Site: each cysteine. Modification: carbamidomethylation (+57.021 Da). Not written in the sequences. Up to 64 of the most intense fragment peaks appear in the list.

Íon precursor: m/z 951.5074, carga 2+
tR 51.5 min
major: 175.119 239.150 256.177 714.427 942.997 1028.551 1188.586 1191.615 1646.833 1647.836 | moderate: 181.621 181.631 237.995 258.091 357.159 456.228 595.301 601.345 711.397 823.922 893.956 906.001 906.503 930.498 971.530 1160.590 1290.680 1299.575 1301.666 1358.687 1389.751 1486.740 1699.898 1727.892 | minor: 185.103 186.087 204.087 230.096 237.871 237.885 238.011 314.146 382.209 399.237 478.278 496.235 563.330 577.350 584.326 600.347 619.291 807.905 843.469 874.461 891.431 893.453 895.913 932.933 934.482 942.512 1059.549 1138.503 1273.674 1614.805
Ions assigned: 175.12 (y1 +R), 601.35 (y5), 714.43 (y6 +I), 843.47 (y7 +E), 971.53 (y9 +GA), 1028.55 (y10 +G), 1191.62 (y11 +Y), 1290.68 (y12 +V), 1389.75 (y13 +V), 1646.83 (y15 +PC), 823.92 (y15(2+)), 256.18 (b2 +VR), 711.40 (b6), 874.46 (b7 +Y), 1059.55 (b10 +GGA), 1188.59 (b11 +E), 1301.67 (b12 +I), 1358.69 (b13 +G), 1486.74 (b14 +Q), 1614.81 (b15 +Q), 807.91 (b15(2+)), 1727.89 (b16 +I), 399.24 (y3-17), 893.45 (y16-17(2+)), 239.15 (b2-17), 496.24 (b4-17), 595.30 (b5-17), 1160.59 (a11), 1273.67 (a12), 1699.90 (a16), 943.00 (precursor-17(2+)), 186.09 (internal GQ), 230.10 (internal PC-28), 258.09 (internal PC), 314.15 (internal GQQ), 357.16 (internal PCV), 456.23 (internal PCVV), 619.29 (internal PCVVY), 893.96 (y16-17(2+) iso1), 1647.84 (y15 iso1)
Candidate: VRPCVVYGGAEIGQQIR, 99%
PTMs: only the fixed ones | Molecular formula: C82H136N26O24S | Calculated monoisotopic mass: 1900.9942 Da | Precursor error: +3.2 ppm | Matched intensity: 81% | Backbone bonds with an ion: 13 of 16 | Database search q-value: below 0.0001 | Order not fixed by the main ion series: V1-R2, P3-C4, G9-A10

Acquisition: Organism: Cricetulus griseus. The sample: strain: CHO-K1GS (non-antibody producing); material: cell pellet; medium: CD FortiCHO with 4 mM L-glutamine; treatment: cycloheximide before harvest; dose: 100 µg/ml for 5 min; time: 96 h (exponential phase). The proteins had been digested by trypsin. Spectra were acquired by HCD fragmentation; the instrument was Orbitrap Eclipse.